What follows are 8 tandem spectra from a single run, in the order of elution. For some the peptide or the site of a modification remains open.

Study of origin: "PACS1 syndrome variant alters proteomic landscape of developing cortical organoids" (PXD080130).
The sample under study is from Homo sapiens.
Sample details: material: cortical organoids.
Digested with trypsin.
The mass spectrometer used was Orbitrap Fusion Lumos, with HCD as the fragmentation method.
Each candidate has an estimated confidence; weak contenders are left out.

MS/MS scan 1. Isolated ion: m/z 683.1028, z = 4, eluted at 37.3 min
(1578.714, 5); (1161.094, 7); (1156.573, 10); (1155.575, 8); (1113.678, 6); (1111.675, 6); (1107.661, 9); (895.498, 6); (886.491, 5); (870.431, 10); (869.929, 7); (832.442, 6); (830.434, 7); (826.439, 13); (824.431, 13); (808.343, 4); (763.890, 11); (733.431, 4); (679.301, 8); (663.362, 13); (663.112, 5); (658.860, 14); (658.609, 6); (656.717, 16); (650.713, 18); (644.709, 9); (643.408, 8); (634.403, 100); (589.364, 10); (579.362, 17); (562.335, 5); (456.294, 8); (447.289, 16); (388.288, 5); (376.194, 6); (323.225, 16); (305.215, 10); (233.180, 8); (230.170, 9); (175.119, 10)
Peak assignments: y1+ +R 175.119, y3+ +NS 376.194, y6+ +SSE 679.301, y7+ +E 808.343, y12++ 763.890, y14++ +PD 869.929, b3-H3PO4++ 447.289, p-H3PO4++++ 658.609, tag ion 305.215, p-H3PO4++++ isotope 658.860, y14++ isotope 870.431
Putative IDs:
1. (tmtpro)-SK(tmtpro)S(ph)PDAGSK(tmtpro)AESSENSR (0.75)
2. (tmtpro)-S(ph)K(tmtpro)SPDAGSK(tmtpro)AESSENSR (0.10)
The fragments leave the site open.

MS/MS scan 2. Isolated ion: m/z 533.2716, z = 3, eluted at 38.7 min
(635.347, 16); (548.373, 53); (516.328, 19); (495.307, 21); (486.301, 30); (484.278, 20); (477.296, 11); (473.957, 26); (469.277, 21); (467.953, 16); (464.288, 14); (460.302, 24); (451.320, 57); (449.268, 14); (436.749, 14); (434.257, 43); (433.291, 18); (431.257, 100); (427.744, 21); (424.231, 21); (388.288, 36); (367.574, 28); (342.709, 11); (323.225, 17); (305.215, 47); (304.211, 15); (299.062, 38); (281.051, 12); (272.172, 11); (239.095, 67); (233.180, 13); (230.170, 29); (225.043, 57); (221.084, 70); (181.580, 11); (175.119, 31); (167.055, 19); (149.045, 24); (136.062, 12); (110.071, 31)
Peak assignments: y1+ +K(tmtpro) 451.320, y2+ +P 548.373, y6-H3PO4++ 486.301, b2-H3PO4+ 431.257, b4-H3PO4++ 342.709, tag ion 305.215
Putative IDs:
1. (tmtpro)-GS(ph)PRTS(ph)PK(tmtpro) (0.85)
2. (tmtpro)-GS(ph)PRT(ph)SPK(tmtpro) (0.15)
The fragments leave the site open.
Modifications: a TMTpro tag on the N-terminus, phosphorylation on S2, phosphorylation on S6 and a TMTpro tag on K8; Molecular formula: C50[13C]14H112N14[15N]4O24P2; Calculated monoisotopic mass: 1596.7923 Da

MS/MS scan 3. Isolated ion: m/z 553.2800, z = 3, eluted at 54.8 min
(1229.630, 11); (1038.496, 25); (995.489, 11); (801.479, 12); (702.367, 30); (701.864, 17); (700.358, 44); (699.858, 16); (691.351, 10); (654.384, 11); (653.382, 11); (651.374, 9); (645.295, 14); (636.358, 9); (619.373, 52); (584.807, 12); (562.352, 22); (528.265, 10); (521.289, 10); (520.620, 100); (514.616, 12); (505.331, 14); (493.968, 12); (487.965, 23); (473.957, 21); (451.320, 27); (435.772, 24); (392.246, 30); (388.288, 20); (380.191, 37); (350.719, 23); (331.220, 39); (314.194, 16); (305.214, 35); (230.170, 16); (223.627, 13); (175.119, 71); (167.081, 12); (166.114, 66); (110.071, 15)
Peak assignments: y1+ +R 175.119, y2+ +R 331.220, y2++ 166.114, y3++ +D 223.627, y6++ +PSE 380.191, b1+ +(tmtpro)-S 392.246, b2+ +L 505.331, b3+ +G 562.352, b4+ +G 619.373, y2-NH3+ 314.194, y5-NH3+ 645.295, y10-H3PO4++ 528.265, y11-H3PO4++ 584.807, b6-H3PO4+ 801.479, b10-H3PO4+ 1229.630, p-H3PO4+++ 520.620, tag ion 305.214
Putative IDs:
1. (tmtpro)-SLGGIS(ph)PSEDRR (0.99)
Modifications: a TMTpro tag on the N-terminus and phosphorylation on S6; Molecular formula: C59[13C]7H114N19[15N]2O26P; Calculated monoisotopic mass: 1656.8157 Da

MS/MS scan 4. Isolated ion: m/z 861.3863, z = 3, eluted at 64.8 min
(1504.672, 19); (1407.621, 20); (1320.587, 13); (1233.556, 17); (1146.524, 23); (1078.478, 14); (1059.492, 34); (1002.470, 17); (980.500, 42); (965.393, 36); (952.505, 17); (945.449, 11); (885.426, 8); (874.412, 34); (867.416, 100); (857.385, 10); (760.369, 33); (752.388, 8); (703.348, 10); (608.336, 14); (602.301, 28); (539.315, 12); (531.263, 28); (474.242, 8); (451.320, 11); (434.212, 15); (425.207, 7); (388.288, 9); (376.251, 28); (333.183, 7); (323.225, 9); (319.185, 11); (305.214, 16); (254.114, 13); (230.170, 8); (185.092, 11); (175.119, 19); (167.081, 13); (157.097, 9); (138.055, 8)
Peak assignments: y1+ +R 175.119, y6+ 474.242, y7+ +G 531.263, y8+ +A 602.301, y9+ +T 703.348, y10+ +G 760.369, y11+ +N 874.412, y12+ +A 945.449, y13+ +G 1002.470, y14+ +G 1059.492, y15+ +S 1146.524, y16+ +S 1233.556, y17+ +S 1320.587, y18+ +S 1407.621, y19+ +P 1504.672, b1+ +(tmtpro)-A 376.251, b2+ +Y 539.315, b6+ 965.393, b7+ +L 1078.478, y11-NH3+ 857.385, b3-H3PO4+ 608.336, b5-H3PO4+ 752.388, b6-H3PO4+ 867.416, b7-H3PO4+ 980.500, PS-CO internal 157.097, PS-H2O internal 167.081, PS internal 185.092, tag ion 305.214
Putative IDs:
1. (tmtpro)-AYS(ph)GSDLPSSSSGGANGTAGGGGGAR (0.95)
Modifications: a TMTpro tag on the N-terminus and phosphorylation on S3; Molecular formula: C94[13C]7H162N31[15N]2O44P; Calculated monoisotopic mass: 2581.1367 Da

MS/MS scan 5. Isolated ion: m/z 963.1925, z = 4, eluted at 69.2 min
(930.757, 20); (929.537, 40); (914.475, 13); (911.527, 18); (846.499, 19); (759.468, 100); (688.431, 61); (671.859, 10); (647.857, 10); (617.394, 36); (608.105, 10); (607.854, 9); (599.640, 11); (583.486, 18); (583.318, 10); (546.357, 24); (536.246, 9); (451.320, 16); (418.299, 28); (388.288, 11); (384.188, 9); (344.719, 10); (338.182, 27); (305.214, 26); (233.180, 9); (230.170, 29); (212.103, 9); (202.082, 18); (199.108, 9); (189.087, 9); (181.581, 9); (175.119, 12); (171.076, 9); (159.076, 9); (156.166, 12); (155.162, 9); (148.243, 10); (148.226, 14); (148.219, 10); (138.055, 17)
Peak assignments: b1+ +(tmtpro)-I 418.299, b2+ +Q 546.357, b3+ +A 617.394, b4+ +A 688.431, b5+ +A 759.468, b6+ +S 846.499, y2-H2O+ 189.087, b7-H3PO4+ 929.537, AS internal 159.076, PT internal 199.108, SN internal 202.082, PTNA internal 384.188, tag ion 305.214
Putative IDs:
1. (tmtpro)-IQAAAST(ph)PTNATAASDANTGDRGQTNNAASASASNST (0.30)

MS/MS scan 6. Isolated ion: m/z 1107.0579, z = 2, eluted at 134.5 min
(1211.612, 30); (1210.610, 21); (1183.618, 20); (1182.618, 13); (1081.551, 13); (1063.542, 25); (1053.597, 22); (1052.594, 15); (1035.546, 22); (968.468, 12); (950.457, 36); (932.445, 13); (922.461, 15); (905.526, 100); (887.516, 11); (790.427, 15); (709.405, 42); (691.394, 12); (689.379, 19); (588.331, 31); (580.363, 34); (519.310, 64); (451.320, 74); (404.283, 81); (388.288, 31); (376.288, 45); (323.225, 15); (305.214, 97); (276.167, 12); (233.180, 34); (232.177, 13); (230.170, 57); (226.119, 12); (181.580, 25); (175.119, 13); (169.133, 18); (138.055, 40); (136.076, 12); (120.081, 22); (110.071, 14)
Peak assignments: y1+ +K(tmtpro) 451.320, y2+ +E 580.363, y3+ +E 709.405, y5+ +PV 905.526, y6+ +F 1052.594, b1+ +(tmtpro)-V 404.283, b2+ +D 519.310, y3-H2O+ 691.394, y5-H2O+ 887.516, b3-H3PO4+ 588.331, b4-H3PO4+ 689.379, b5-H3PO4+ 790.427, b6-H3PO4+ 950.457, b7-H3PO4+ 1063.542, b8-H3PO4+ 1210.610, a1+ 376.288, F immonium 120.081, tag ion 305.214, b8-H3PO4+ isotope 1211.612
Putative IDs:
1. (tmtpro)-VDS(ph)TTC(cam)LFPVEEK(tmtpro) (0.65)
2. (tmtpro)-VDST(ph)TC(cam)LFPVEEK(tmtpro) (0.20)
3. (tmtpro)-VDSTT(ph)C(cam)LFPVEEK(tmtpro) (0.15)
The fragments leave the site open.

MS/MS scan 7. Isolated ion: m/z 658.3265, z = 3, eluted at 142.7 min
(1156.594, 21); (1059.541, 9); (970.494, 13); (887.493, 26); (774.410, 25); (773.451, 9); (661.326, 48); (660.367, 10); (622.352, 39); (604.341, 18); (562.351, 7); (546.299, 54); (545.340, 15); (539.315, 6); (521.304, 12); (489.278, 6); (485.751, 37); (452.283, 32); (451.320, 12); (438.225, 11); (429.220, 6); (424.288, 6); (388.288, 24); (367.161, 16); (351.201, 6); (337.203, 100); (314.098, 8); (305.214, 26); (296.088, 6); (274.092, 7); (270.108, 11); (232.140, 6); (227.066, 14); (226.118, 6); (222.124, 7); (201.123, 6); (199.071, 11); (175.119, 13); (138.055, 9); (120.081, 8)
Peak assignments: y1+ +R 175.119, y2+ +G 232.140, y5+ +GLS 489.278, y6+ +G 546.299, y7+ +D 661.326, y8+ +L 774.410, y9+ +L 887.493, y11+ +GD 1059.541, y12+ +P 1156.594, b1+ +(tmtpro)-F 452.283, b2+ +S 539.315, b2-H2O+ 521.304, b3-H3PO4+ 622.352, a1+ 424.288, LS internal 201.123, PGD internal 270.108, PPGD internal 367.161, F immonium 120.081, tag ion 305.214
Putative IDs:
1. (tmtpro)-FST(ph)PPGDLLDGGLSGR (0.95)
Modifications: a TMTpro tag on the N-terminus and phosphorylation on T3; Molecular formula: C77[13C]7H135N20[15N]2O30P; Calculated monoisotopic mass: 1971.9628 Da

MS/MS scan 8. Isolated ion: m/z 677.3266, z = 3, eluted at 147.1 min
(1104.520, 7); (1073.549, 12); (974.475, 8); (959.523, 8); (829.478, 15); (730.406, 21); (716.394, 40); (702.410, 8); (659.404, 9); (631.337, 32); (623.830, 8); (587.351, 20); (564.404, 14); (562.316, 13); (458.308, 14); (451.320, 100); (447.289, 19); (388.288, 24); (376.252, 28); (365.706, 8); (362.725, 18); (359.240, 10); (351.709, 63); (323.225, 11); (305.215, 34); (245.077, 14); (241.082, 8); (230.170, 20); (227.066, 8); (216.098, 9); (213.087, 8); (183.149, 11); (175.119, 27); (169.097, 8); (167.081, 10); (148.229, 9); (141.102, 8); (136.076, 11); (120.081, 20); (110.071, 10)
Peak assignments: y1+ +R 175.119, y3+ +AL 359.240, y4+ +V 458.308, y5+ +E 587.351, y6+ +E 716.394, y7+ +I 829.478, y9+ +DE 1073.549, b1+ +(tmtpro)-A 376.252, b2+ +A 447.289, b3+ +D 562.316, b4-H3PO4+ 631.337, b5-H3PO4+ 730.406, b7-H3PO4+ 974.475, tag ion 305.215
Putative IDs:
1. (tmtpro)-AADS(ph)VEDEIEEVALR (0.99)
Modifications: a TMTpro tag on the N-terminus and phosphorylation on S4; Molecular formula: C76[13C]7H138N19[15N]2O35P; Calculated monoisotopic mass: 2028.9577 Da